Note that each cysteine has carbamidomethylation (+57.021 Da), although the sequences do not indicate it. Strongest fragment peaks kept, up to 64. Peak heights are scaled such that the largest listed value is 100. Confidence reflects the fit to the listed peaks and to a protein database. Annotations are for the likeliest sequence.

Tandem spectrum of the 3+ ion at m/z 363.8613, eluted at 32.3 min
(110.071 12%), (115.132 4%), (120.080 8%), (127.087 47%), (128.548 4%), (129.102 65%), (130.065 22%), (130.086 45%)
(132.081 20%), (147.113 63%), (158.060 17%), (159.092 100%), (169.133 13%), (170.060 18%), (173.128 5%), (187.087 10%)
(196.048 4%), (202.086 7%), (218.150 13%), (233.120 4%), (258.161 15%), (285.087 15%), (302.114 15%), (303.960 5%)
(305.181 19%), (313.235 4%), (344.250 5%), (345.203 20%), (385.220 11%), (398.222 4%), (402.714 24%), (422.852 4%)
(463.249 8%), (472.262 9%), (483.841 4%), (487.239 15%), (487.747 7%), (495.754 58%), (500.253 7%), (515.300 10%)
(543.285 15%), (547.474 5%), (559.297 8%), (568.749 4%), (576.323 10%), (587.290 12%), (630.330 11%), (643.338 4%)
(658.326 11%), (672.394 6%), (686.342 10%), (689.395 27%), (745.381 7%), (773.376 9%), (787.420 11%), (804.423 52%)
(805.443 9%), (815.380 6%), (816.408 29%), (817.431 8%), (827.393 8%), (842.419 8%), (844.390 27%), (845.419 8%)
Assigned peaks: 147.113 = y1 +K, 218.150 = y2 +A, 305.181 = y3 +S, 689.395 = y6 +IRD, 345.203 = y6++, 804.423 = y7 +D, 402.714 = y7++, 495.754 = y8++ +W, 129.102 = y1-H2O, 130.086 = y1-NH3, 487.239 = y8-NH3++, 258.161 = a2, 302.114 = int WD, 385.220 = int DIR, 159.092 = imm. W
Top hit: VWDIRDSAK
Conf.: firm
Order not shown by the fragments: I4-D6

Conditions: Origin (species): Homo sapiens. Digestion: trypsin. Fragmented using HCD.